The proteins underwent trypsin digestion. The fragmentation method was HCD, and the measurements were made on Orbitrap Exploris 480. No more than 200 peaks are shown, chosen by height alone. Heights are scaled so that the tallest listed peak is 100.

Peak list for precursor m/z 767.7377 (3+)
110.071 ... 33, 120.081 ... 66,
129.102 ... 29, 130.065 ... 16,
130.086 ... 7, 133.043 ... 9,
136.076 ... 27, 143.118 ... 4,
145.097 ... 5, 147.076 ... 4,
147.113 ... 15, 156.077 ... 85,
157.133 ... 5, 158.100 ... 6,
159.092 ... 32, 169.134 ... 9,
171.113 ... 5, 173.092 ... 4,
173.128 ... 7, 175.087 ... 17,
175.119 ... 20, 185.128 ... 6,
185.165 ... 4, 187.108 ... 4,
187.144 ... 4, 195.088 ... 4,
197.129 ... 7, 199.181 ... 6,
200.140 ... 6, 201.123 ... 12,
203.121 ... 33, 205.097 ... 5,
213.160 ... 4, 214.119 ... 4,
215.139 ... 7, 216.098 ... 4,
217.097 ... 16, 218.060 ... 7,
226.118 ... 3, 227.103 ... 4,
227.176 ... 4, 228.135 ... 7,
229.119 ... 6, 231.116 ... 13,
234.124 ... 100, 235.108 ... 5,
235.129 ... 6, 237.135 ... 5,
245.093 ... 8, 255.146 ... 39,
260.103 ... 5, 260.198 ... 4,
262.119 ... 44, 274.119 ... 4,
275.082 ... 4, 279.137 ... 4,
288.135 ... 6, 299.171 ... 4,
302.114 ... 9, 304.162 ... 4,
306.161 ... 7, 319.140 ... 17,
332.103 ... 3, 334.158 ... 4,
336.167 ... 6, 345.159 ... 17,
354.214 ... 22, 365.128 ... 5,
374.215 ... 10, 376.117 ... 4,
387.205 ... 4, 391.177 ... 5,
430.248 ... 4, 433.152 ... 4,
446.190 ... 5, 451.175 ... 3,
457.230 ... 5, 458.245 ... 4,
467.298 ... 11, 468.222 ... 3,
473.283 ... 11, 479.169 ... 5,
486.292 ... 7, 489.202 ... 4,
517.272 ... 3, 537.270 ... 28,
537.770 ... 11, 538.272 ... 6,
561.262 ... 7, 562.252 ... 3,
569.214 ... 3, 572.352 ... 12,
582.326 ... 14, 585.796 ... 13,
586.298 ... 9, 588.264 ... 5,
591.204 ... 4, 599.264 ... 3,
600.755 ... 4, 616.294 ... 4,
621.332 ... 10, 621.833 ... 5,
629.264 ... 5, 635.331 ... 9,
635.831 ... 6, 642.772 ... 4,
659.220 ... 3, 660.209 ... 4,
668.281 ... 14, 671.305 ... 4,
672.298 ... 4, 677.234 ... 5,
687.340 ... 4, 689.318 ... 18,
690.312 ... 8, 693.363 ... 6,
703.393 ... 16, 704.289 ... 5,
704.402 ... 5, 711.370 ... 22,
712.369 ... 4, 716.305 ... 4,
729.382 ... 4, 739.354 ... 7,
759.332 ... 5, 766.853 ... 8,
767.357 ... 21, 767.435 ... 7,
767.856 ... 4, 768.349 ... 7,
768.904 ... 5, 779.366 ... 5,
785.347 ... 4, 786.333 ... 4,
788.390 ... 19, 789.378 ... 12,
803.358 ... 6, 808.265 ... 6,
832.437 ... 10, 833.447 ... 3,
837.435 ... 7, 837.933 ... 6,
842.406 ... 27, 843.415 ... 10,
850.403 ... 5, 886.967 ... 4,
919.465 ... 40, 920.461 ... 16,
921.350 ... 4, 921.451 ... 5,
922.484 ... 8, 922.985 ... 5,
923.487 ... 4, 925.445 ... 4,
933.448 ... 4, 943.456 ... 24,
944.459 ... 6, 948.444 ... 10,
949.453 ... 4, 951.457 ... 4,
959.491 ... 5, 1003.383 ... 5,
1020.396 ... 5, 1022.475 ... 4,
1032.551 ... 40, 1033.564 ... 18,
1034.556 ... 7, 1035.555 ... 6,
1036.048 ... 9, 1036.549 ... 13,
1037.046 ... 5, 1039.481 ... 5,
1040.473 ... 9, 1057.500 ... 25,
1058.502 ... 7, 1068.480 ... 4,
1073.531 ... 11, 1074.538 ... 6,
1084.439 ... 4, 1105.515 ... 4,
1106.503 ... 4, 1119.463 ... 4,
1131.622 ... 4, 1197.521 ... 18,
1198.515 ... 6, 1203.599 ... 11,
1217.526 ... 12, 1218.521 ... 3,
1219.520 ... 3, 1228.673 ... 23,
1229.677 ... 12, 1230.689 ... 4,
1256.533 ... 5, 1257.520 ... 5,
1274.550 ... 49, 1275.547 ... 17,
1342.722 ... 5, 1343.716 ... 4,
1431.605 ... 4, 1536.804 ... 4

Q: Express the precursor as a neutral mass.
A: The expression (m/z − 1.00728) × 3 evaluates to 2300.191 Da.

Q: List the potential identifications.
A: MVNIAVHGHNPVLSEMVVGAAR, high

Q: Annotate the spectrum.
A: H immonium = 110.071; y1 = 175.119; a2 = 203.121; internal-VGA = 228.135; b2 = 231.116; internal-NIA = 299.171; b3 = 345.159; y4 = 374.215; internal-MVVG = 387.205; a4 = 430.248; internal-HGHN = 446.190; b4 = 458.245; y5 = 473.283; b10(2+) = 537.270; b10(2+) iso1 = 537.770; b10(2+) iso2 = 538.272; y6 = 572.352; b11(2+) = 585.796; b11(2+) iso1 = 586.298; b12(2+) = 635.331; b12(2+) iso1 = 635.831; y7 = 703.393; y7 iso1 = 704.402; y8 = 832.437; y8 iso1 = 833.447; y16(2+) = 837.435; y16(2+) iso1 = 837.933; y17(2+) = 886.967; y9 = 919.465; y9 iso1 = 920.461; y18(2+) = 922.484; y18(2+) iso1 = 922.985; y18(2+) iso2 = 923.487; b9 = 959.491; y10 = 1032.551; y20(2+) = 1036.048; y20(2+) iso1 = 1036.549; y20(2+) iso2 = 1037.046; b10 = 1073.531; b10 iso1 = 1074.538; y11 = 1131.622; y12 = 1228.673; y12 iso1 = 1229.677; y12 iso2 = 1230.689; y13 = 1342.722; y13 iso1 = 1343.716; y15 = 1536.804

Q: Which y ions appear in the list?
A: y1, y4, y5, y6, y7, y8, y9, y10, y11, y12, y13, y15, y16, y17, y18 and y20.

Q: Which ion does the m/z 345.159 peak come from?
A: The peak at m/z 345.159 is assigned to b3, which represents the first 3 residues (MVN), charge 1+.